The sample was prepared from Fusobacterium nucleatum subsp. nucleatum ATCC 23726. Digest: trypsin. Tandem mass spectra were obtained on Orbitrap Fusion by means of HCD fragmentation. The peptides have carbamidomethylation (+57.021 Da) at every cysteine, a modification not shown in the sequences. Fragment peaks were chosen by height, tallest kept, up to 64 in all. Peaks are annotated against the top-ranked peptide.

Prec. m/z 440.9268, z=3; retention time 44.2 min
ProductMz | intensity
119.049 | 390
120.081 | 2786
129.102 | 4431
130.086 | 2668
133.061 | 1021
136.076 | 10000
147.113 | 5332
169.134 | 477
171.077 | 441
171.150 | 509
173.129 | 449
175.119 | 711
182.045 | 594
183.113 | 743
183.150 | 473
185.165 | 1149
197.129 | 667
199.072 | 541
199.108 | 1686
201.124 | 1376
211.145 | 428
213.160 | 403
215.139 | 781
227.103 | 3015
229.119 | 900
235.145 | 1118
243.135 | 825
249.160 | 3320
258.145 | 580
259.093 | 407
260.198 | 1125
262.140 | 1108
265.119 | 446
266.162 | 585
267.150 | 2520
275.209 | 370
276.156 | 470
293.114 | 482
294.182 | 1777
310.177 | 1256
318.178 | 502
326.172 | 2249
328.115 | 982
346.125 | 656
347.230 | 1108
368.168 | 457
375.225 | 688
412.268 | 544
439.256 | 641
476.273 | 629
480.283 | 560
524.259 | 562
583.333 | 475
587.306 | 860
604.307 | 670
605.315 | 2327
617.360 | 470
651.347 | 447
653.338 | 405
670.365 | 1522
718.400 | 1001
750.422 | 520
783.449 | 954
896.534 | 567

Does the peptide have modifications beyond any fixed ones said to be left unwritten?
The answer is no.

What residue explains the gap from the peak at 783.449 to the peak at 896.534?
They sit 113.085 apart, and that matches leucine or isoleucine (L/I) (residue mass 113.084).

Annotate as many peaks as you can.
147.113 y1 | 275.209 y2 | 412.268 y3 | 583.333 y5 | 670.365 y6 | 783.449 y7 | 896.534 y8 | 197.129 b2 | 326.172 b3 | 129.102 y1-H2O | 130.086 y1-NH3 | 653.338 y6-NH3 | 169.134 a2 | 258.145 int. LSG | 439.256 int. PEVL

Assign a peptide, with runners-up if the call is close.
VPEVLLSGNHKK
Match confidence: very high, 99%